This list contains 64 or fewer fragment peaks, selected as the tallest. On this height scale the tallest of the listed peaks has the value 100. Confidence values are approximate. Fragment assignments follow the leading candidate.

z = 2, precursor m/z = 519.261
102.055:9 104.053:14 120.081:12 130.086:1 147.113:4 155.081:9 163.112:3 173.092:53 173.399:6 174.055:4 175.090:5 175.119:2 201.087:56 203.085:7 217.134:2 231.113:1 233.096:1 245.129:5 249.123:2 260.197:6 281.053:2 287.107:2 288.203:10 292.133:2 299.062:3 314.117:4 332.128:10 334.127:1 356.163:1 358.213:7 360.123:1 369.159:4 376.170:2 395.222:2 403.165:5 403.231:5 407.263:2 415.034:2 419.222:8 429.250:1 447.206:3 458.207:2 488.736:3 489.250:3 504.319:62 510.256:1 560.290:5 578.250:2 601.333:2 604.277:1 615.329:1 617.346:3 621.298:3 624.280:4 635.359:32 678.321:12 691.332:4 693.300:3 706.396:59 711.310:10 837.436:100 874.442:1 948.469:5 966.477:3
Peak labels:
mz,ion
147.113,y1
260.197,y2
407.263,y3
504.319,y4
635.359,y5
706.396,y6
837.436,y7
419.222,y7++
966.477,y8
201.087,b2
332.128,b3
403.165,b4
130.086,y1-NH3
314.117,b3-H2O
173.092,a2
510.256,precursor-H2O++
175.090,MA-CO internal
203.085,MA internal
217.134,PF-CO internal
245.129,PF internal
334.127,MAM internal
358.213,PFL internal
376.170,MPF internal
447.206,AMPF internal
489.250,MPFL internal
104.053,Imm-M
120.081,Imm-F
Likeliest peptide: AQ[+0.9840]MAMPFLK
Reliability: very high, 99%
Modifications: deamidation on Q2
Molecular formula: C47H76N10O12S2
Backbone bonds with an ion: 8 of 8
Measured neutral mass: 1036.507 Da
Residues whose order the peaks leave open: none

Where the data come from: Source organism: Ferrimicrobium acidiphilum DSM 19497. Recorded for this sample: run type: fraction series; strain: DSM 19497; material: cells; fraction: basic reverse phase fraction 11. The protease here was trypsin. MS2 spectra: HCD, acquired on Orbitrap Fusion.